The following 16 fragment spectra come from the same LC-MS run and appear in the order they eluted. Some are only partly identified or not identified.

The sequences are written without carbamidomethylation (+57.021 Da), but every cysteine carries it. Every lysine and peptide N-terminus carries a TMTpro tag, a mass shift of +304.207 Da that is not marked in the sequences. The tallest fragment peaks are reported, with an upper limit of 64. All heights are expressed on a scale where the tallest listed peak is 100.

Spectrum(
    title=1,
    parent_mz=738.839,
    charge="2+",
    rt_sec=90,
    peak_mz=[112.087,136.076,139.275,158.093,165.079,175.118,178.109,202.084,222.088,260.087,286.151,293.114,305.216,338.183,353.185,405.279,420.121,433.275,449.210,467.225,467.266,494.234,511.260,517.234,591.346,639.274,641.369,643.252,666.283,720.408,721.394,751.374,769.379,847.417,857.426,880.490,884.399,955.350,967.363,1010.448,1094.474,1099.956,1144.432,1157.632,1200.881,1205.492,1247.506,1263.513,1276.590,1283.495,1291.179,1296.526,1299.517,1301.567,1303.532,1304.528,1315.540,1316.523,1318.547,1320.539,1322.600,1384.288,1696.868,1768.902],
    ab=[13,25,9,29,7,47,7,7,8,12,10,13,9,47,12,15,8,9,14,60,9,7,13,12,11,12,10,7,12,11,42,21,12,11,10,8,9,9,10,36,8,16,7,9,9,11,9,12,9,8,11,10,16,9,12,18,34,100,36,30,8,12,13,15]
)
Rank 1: QASCSGDEYR
How sure: almost certain
Competing matches: n/a
Modified residues: only the fixed ones; Calculated monoisotopic mass: 1475.6635 Da; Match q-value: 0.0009; Residues whose order the peaks leave open: A2-S3, G6-D7
Peak identities: 175.118 y1, 338.183 y2, 467.225 y3, 639.274 y5, 433.275 b1, 591.346 b3, 751.374 b4, 1010.448 b7, 158.093 y1-NH3, 449.210 y3-H2O, 955.350 y8-H2O, 405.279 a1, 260.087 int. SGD, 420.121 int. CSGD, 112.087 immonium R-NH3, 136.076 immonium Y, 305.216 cleaved tag

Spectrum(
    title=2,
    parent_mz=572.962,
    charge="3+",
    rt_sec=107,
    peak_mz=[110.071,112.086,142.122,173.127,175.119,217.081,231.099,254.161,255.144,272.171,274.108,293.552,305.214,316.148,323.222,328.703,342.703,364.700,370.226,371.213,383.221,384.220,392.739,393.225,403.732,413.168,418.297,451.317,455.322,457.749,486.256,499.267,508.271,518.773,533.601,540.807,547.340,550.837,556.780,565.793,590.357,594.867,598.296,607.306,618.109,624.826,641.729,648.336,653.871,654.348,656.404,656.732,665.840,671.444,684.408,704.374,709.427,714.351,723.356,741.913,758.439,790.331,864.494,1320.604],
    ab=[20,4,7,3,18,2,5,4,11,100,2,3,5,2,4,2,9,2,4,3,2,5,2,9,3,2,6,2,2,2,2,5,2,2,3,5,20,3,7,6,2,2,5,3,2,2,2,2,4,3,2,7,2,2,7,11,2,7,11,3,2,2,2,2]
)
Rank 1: IEHTETDTVDPR
How sure: almost certain
Competing matches: n/a
Modified residues: only the fixed ones; Calculated monoisotopic mass: 1715.8651 Da; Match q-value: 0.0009; Residues whose order the peaks leave open: D7-V9
Peak identities: 175.119 y1, 272.171 y2, 418.297 b1, 547.340 b2, 342.703 b3^2, 393.225 b4^2, 457.749 b5^2, 508.271 b6^2, 665.840 b9^2, 723.356 b10^2, 254.161 y2-H2O, 255.144 y2-NH3, 384.220 b4-H2O^2, 499.267 b6-H2O^2, 556.780 b7-H2O^2, 607.306 b8-H2O^2, 714.351 b10-H2O^2, 656.404 a3, 217.081 int. TD, 231.099 int. TE, 316.148 int. DTV, 110.071 immonium H, 112.086 immonium R-NH3, 305.214 cleaved tag

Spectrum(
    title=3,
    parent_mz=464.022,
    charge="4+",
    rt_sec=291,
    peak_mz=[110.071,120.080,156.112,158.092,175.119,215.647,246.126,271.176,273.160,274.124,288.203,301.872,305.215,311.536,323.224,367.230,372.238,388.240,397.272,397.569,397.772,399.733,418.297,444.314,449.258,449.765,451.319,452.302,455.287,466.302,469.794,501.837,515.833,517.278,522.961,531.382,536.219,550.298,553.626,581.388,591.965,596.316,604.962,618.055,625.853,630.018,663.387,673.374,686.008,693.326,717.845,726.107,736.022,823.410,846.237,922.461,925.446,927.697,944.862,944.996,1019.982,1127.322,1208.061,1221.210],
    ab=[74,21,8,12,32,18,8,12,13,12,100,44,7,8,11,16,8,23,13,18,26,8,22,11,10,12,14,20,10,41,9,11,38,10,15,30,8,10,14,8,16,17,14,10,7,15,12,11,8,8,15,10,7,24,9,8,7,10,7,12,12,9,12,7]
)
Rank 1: KGHVCIFDIR
How sure: almost certain
Competing matches: n/a
Modified residues: only the fixed ones; Calculated monoisotopic mass: 1852.0639 Da; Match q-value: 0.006; Residues whose order the peaks leave open: K1-G2, F7-D8
Peak identities: 175.119 y1, 288.203 y2, 550.298 y4, 663.387 y5, 823.410 y6, 397.772 b2^2, 466.302 b3^2, 515.833 b4^2, 397.569 b5^3, 158.092 y1-NH3, 271.176 y2-NH3, 246.126 int. CI-CO, 274.124 int. CI, 536.219 int. CIFD, 110.071 immonium H, 120.080 immonium F, 305.215 cleaved tag

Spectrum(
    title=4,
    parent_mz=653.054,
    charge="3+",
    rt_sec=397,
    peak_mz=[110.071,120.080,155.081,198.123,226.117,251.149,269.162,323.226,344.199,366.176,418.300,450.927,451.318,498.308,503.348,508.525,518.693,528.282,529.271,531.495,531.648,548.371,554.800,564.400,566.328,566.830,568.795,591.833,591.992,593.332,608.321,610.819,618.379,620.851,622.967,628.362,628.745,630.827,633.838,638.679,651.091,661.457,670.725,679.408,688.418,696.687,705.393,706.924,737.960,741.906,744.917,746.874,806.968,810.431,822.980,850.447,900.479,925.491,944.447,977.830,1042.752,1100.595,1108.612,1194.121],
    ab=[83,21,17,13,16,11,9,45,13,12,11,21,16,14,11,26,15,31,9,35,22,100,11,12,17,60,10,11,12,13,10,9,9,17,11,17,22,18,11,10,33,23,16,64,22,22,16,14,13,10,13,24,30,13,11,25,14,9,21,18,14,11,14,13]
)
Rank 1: AFGVPGAAPSHLPK
How sure: highly likely
Competing matches: n/a
Modified residues: only the fixed ones; Calculated monoisotopic mass: 1956.1442 Da; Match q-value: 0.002; Residues whose order the peaks leave open: A1-V4, P5-H11
Peak identities: 451.318 y1, 548.371 y2, 661.457 y3, 679.408 b4, 705.393 b12^2, 744.917 b13-H2O^2, 226.117 int. PGA, 110.071 immonium H, 120.080 immonium F

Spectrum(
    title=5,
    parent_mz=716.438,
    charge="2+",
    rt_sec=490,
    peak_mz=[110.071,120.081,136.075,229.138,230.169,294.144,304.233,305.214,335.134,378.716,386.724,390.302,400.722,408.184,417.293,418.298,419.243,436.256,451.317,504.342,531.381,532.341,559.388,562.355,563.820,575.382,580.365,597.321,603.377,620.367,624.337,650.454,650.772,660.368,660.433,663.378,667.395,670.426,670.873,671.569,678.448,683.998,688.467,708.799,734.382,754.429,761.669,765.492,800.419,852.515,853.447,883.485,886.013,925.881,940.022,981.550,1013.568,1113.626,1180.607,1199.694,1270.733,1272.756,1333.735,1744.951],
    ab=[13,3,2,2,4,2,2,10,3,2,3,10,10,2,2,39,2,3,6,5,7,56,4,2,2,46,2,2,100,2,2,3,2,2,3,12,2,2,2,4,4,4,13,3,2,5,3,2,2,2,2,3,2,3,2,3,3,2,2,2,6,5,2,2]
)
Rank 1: LLFSSEK
How sure: almost certain
Competing matches: n/a
Modified residues: only the fixed ones; Calculated monoisotopic mass: 1430.8630 Da; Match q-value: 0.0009; Residues whose order the peaks leave open: none
Peak identities: 451.317 y1, 580.365 y2, 667.395 y3, 754.429 y4, 418.298 b1, 531.381 b2, 678.448 b3, 765.492 b4, 852.515 b5, 981.550 b6, 562.355 y2-H2O, 883.485 y5-H2O, 660.433 b3-H2O, 390.302 a1, 650.454 a3, 120.081 immonium F, 305.214 cleaved tag

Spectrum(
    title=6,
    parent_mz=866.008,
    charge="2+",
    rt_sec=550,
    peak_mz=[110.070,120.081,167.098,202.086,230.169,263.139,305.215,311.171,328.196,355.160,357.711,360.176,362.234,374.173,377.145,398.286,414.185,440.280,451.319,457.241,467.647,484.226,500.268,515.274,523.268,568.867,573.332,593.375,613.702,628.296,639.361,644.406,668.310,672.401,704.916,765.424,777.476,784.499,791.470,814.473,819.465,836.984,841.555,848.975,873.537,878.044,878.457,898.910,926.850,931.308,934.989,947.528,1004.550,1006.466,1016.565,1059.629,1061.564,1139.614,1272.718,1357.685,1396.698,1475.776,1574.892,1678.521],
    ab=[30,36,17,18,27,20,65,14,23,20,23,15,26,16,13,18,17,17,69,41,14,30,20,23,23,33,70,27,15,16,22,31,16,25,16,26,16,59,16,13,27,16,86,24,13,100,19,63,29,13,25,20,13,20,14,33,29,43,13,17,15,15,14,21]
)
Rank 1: GPNVFQGYLK
How sure: almost certain
Competing matches: n/a
Modified residues: only the fixed ones; Calculated monoisotopic mass: 1730.0012 Da; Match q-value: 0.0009; Residues whose order the peaks leave open: Y8-L9
Peak identities: 451.319 y1, 784.499 y4, 1059.629 y6, 1272.718 y8, 362.234 b1, 573.332 b3, 672.401 b4, 819.465 b5, 947.528 b6, 1004.550 b7, 644.406 a4, 791.470 a5, 311.171 int. PNV, 120.081 immonium F, 305.215 cleaved tag

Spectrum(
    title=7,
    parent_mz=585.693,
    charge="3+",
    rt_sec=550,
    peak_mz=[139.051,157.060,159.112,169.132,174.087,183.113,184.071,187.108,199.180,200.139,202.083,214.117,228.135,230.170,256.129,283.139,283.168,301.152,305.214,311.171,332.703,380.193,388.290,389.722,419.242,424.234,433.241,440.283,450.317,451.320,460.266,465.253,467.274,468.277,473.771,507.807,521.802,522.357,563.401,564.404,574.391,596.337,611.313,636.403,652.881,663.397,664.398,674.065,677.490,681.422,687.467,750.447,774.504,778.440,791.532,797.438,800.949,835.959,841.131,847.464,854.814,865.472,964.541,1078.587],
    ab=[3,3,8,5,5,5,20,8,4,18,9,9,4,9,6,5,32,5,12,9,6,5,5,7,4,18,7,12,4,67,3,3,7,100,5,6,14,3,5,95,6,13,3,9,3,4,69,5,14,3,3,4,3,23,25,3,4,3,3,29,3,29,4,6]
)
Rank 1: YPVNSVNILK
How sure: almost certain
Competing matches: n/a
Modified residues: only the fixed ones; Calculated monoisotopic mass: 1754.0588 Da; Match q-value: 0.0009; Residues whose order the peaks leave open: P2-V3
Peak identities: 451.320 y1, 564.404 y2, 677.490 y3, 791.532 y4, 468.277 b1, 664.398 b3, 778.440 b4, 865.472 b5, 964.541 b6, 1078.587 b7, 774.504 y4-NH3, 847.464 b5-H2O, 440.283 a1, 636.403 a3, 750.447 a4, 159.112 int. SV-CO, 174.087 int. NS-CO, 184.071 int. NS-H2O, 187.108 int. SV, 200.139 int. NI-CO, 202.083 int. NS, 214.117 int. VN, 228.135 int. NI, 283.139 int. VNS-H2O, 301.152 int. VNS, 311.171 int. PVN, 611.313 int. PVNSVN, 305.214 cleaved tag

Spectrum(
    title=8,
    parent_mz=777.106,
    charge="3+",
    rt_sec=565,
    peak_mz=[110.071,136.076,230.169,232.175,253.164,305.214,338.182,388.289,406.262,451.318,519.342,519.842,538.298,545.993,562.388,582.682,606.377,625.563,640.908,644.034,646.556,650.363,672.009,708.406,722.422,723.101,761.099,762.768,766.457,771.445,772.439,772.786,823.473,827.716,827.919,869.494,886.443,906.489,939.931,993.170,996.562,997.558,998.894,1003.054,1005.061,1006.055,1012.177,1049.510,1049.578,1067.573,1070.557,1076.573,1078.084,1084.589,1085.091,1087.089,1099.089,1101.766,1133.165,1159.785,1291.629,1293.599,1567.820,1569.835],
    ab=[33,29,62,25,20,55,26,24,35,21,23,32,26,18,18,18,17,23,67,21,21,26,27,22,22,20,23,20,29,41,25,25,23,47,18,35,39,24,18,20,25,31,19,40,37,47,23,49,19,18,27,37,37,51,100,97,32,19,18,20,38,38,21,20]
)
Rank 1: TISKLEYSNFSIRY
How sure: almost certain
Competing matches: n/a
Modified residues: only the fixed ones; Calculated monoisotopic mass: 2328.2975 Da; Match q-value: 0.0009; Residues whose order the peaks leave open: L5-E6, S8-F10, S11-I12, R13-Y14
Peak identities: 338.182 y2, 538.298 y4, 886.443 y7, 1049.510 y8, 1291.629 y10, 406.262 b1, 519.342 b2, 606.377 b3, 519.842 b4^2, 640.908 b6^2, 996.562 b12^2, 136.076 immonium Y, 305.214 cleaved tag

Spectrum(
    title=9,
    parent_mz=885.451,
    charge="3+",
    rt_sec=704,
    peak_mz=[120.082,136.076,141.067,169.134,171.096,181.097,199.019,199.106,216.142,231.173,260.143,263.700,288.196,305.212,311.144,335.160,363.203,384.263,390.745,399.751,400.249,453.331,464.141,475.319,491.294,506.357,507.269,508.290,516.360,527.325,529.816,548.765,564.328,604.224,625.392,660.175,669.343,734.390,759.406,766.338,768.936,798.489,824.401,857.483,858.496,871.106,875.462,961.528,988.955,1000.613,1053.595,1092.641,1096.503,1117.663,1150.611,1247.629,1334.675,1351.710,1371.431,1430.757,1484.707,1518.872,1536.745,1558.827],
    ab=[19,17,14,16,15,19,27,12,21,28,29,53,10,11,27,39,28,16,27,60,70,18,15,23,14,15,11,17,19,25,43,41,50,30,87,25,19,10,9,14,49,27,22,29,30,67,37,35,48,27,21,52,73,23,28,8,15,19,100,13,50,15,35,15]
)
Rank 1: VLGSHLFSPCGVPEFCSISTR
How sure: about even
Competing matches: n/a
Peak identities: 363.203 y3, 1096.503 y9, 548.765 y9^2, 798.489 b5, 399.751 b5^2, 529.816 b7^2, 1558.827 b12, 988.955 y17-NH3^2, 390.745 b5-H2O^2, 564.328 b8-H2O^2, 120.082 immonium F

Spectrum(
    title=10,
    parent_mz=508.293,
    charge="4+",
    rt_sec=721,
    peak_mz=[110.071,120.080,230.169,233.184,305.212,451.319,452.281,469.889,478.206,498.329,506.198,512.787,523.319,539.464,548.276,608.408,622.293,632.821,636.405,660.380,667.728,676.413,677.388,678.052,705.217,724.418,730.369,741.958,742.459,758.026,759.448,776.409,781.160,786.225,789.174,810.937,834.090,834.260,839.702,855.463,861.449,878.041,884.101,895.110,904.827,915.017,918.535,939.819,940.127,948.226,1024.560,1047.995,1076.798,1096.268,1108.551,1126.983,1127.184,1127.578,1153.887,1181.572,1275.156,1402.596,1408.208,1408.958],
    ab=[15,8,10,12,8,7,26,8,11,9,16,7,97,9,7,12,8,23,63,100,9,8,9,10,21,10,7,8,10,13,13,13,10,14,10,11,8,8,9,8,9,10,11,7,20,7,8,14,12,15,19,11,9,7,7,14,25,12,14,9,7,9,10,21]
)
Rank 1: FALLQEGAHVPLQFR
How sure: highly likely
Competing matches: n/a
Modified residues: only the fixed ones; Calculated monoisotopic mass: 2029.1434 Da; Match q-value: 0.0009; Residues whose order the peaks leave open: L4-E6, G7-H9, P11-R15
Peak identities: 660.380 y5, 759.448 y6, 1024.560 y9, 512.787 y9^2, 452.281 b1, 523.319 b2, 636.405 b3, 632.821 y11-NH3^2, 608.408 a3, 677.388 precursor^3, 110.071 immonium H, 120.080 immonium F, 305.212 cleaved tag

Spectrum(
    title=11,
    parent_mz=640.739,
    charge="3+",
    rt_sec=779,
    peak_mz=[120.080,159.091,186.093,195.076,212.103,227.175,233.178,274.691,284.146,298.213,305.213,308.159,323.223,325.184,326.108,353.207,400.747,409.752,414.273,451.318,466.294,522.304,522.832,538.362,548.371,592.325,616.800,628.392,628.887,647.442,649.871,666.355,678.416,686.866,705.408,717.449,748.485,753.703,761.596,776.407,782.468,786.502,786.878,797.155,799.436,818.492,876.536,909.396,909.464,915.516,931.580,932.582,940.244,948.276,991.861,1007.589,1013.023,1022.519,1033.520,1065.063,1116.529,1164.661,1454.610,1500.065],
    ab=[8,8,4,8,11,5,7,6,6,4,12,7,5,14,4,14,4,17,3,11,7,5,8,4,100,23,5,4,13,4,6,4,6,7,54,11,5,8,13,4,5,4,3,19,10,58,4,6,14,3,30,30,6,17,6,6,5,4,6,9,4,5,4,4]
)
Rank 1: ESALILLQTVPK
How sure: almost certain
Competing matches: n/a
Modified residues: only the fixed ones; Calculated monoisotopic mass: 1919.1952 Da; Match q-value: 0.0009; Residues whose order the peaks leave open: E1-A3
Peak identities: 451.318 y1, 548.371 y2, 274.691 y2^2, 647.442 y3, 748.485 y4, 876.536 y5, 592.325 b3, 705.408 b4, 818.492 b5, 931.580 b6, 227.175 int. LI, 298.213 int. ALI, 305.213 cleaved tag, 932.582 b6 isotope

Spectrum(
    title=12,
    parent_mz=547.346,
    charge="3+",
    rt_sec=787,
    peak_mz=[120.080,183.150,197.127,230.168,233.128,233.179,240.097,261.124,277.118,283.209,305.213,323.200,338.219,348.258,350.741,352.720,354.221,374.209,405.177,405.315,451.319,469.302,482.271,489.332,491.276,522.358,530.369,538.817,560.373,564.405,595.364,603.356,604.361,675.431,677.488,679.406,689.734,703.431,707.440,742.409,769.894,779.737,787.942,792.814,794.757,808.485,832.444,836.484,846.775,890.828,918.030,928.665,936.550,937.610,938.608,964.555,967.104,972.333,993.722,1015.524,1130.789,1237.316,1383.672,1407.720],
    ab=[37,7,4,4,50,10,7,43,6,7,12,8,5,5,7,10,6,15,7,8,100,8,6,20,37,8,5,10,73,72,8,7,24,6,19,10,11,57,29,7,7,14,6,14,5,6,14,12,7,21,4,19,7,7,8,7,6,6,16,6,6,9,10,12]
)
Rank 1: ADLVPYLLK
How sure: almost certain
Competing matches: n/a
Modified residues: only the fixed ones; Calculated monoisotopic mass: 1639.0206 Da; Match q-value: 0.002; Residues whose order the peaks leave open: A1-D2, P5-Y6
Peak identities: 451.319 y1, 564.405 y2, 677.488 y3, 937.610 y5, 469.302 y5^2, 491.276 b2, 604.361 b3, 703.431 b4, 348.258 a1, 675.431 a4, 374.209 int. PYL, 305.213 cleaved tag, 938.608 y5 isotope

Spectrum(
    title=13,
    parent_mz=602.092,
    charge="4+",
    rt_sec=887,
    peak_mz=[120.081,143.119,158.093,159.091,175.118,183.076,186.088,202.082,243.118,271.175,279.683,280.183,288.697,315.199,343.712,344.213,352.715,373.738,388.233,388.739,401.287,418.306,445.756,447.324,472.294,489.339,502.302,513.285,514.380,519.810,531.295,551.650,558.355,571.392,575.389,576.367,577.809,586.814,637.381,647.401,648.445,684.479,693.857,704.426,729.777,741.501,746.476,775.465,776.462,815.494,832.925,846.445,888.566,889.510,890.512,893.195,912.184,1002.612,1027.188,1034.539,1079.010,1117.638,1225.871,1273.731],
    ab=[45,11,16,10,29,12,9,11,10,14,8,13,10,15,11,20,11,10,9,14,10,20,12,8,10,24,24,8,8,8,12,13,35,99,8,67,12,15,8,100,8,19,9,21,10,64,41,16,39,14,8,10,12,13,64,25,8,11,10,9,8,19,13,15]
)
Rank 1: GLTAVSNNAGVDNFGLGLLLR
How sure: almost certain
Competing matches: n/a
Modified residues: only the fixed ones; Calculated monoisotopic mass: 2404.3399 Da; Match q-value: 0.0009; Residues whose order the peaks leave open: G1-T3, S6-A9, G10-V11
Peak identities: 175.118 y1, 401.287 y3, 514.380 y4, 571.392 y5, 684.479 y6, 741.501 y7, 888.566 y8, 1002.612 y9, 1117.638 y10, 1273.731 y12, 576.367 b3, 647.401 b4, 746.476 b5, 158.093 y1-NH3, 271.175 y2-NH3, 558.355 b3-H2O, 815.494 b6-H2O, 447.324 a2, 186.088 int. NA, 202.082 int. SN, 120.081 immonium F

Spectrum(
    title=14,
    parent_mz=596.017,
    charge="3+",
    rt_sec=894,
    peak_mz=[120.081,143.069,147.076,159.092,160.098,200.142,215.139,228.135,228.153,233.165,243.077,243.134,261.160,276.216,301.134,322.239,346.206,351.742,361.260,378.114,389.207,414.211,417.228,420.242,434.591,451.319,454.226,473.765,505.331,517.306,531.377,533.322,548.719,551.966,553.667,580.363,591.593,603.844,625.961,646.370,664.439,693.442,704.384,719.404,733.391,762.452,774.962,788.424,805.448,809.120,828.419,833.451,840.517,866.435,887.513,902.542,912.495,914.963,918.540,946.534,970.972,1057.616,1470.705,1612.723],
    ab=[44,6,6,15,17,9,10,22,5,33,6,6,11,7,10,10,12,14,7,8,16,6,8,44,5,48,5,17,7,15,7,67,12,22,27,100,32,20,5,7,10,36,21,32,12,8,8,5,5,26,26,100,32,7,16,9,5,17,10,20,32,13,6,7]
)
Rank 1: DIWNIFLEK
How sure: almost certain
Competing matches: n/a
Modified residues: only the fixed ones; Calculated monoisotopic mass: 1785.0322 Da; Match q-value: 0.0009; Residues whose order the peaks leave open: none
Peak identities: 451.319 y1, 580.363 y2, 693.442 y3, 840.517 y4, 420.242 b1, 533.322 b2, 719.404 b3, 833.451 b4, 946.534 b5, 505.331 a2, 805.448 a4, 918.540 a5, 215.139 int. LE-CO, 228.135 int. NI, 233.165 int. IF-CO, 243.134 int. LE, 261.160 int. IF, 414.211 int. IWN, 120.081 immonium F, 159.092 immonium W

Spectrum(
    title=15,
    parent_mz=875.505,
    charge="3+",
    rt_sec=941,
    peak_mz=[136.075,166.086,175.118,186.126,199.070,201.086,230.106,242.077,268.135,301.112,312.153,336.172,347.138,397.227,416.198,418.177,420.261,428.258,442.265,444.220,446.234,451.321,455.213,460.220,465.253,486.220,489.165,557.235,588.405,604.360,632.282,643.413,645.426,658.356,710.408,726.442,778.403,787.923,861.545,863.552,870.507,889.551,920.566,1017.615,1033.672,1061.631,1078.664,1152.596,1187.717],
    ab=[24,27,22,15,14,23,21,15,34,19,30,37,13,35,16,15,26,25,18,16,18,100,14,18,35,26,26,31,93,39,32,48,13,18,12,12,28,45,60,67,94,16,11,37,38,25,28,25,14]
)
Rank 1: VLAGPFATMNLGDLGAEVIK
How sure: highly likely
Competing matches: n/a
Modified residues: only the fixed ones; Calculated monoisotopic mass: 2623.4904 Da; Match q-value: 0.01; Residues whose order the peaks leave open: V1-A3, P5-F6, A7-T8, M9-D13, A16-I19
Peak identities: 451.321 y1, 863.552 y5, 920.566 y6, 1033.672 y7, 588.405 b3, 645.426 b4, 889.551 b6, 1061.631 b8, 347.138 int. TMN, 416.198 int. MNLG, 418.177 int. ATMN, 460.220 int. TMNL

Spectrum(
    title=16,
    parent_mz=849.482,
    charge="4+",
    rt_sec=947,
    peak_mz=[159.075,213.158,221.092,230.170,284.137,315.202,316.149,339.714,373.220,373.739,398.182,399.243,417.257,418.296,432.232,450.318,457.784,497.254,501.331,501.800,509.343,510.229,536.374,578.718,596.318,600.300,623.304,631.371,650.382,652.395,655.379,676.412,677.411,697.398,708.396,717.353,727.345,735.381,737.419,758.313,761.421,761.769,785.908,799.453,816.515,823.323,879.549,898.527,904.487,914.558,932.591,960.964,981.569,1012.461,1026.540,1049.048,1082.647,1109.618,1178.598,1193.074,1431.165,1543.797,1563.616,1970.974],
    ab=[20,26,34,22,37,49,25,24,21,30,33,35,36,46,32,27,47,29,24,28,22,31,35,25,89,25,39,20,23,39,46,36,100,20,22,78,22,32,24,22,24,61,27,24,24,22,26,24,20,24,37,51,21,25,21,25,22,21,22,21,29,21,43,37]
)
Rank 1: LTQVSVLQYGSITTIDVPWNVVPEK
How sure: about even
Competing matches: n/a
Peak identities: 677.411 y3, 418.296 b1, 932.591 b6, 501.331 b2-H2O, 914.558 b6-H2O

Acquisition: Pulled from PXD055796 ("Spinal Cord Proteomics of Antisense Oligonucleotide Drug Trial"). The sample derives from Homo sapiens. Recorded for this sample: run type: fraction series; material: spinal cord tissue; extract: high-pH reversed-phase peptide fraction; fraction: 25. Digested with trypsin. Instrument used: Orbitrap Astral. Fragmentation used: HCD.